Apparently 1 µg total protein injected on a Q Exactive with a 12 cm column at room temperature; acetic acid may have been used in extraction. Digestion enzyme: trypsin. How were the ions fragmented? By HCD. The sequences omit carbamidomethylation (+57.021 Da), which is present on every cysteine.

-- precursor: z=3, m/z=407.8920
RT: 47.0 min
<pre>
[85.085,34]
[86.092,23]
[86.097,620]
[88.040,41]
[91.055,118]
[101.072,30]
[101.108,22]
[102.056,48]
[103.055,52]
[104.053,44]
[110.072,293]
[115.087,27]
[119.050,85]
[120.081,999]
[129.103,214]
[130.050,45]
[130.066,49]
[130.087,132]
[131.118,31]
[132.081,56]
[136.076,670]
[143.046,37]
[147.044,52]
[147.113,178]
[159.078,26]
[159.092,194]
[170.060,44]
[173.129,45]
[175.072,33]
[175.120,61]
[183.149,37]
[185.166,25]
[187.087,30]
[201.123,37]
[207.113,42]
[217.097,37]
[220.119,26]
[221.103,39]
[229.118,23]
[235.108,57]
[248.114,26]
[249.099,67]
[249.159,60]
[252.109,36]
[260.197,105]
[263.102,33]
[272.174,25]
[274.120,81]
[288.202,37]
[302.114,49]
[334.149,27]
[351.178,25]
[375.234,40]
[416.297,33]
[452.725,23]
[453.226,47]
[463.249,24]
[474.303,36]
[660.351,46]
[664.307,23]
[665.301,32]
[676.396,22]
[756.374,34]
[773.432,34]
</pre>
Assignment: PLDGIDHVSIR
Match probability: 0.25
Also possible: -
Fragment assignments: Imm-L/I 86.097 | Imm-H 110.072 | y1 175.120 | Imm-D 88.040 | y3 375.234 | y2 288.202 | a2 183.149 | y4 474.303